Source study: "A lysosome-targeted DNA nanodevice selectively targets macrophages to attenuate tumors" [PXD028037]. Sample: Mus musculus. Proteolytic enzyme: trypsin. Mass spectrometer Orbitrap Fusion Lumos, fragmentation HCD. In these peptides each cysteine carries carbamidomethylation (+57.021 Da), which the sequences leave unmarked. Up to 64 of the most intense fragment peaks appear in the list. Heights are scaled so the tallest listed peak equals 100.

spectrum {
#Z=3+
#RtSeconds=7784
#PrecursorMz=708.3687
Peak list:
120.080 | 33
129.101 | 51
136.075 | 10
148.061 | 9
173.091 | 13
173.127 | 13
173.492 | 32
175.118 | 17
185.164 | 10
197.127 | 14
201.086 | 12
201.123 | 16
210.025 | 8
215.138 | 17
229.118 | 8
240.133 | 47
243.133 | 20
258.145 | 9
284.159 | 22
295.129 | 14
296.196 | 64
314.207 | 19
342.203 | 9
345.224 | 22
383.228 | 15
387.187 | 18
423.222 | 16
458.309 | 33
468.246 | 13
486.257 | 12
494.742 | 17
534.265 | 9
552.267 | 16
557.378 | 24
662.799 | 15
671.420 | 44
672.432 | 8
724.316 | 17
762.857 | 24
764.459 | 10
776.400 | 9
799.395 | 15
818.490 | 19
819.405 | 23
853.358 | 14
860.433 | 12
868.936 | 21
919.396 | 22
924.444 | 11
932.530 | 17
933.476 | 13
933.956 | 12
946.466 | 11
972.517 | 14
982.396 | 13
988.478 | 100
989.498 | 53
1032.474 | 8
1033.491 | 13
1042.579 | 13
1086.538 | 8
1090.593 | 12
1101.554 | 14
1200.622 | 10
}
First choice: AENQKLDFSTGNFNVLAVR
Reliability: confident
Cleavages seen: 11 of 18; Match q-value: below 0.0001; Neutral mass: 2122.084 Da; Order not fixed by the main ion series: A1-E2, N3-D7, T10-G11, A17-V18
Peak labels: 120.080 imm(F) | 173.091 a2 | 175.118 y1 | 201.086 b2 | 345.224 y3 | 458.309 y4 | 557.378 y5 | 671.420 y6 | 799.395 b7 | 818.490 y7 | 932.530 y8 | 946.466 b8 | 972.517 y9-NH3 | 1033.491 b9 | 1090.593 y10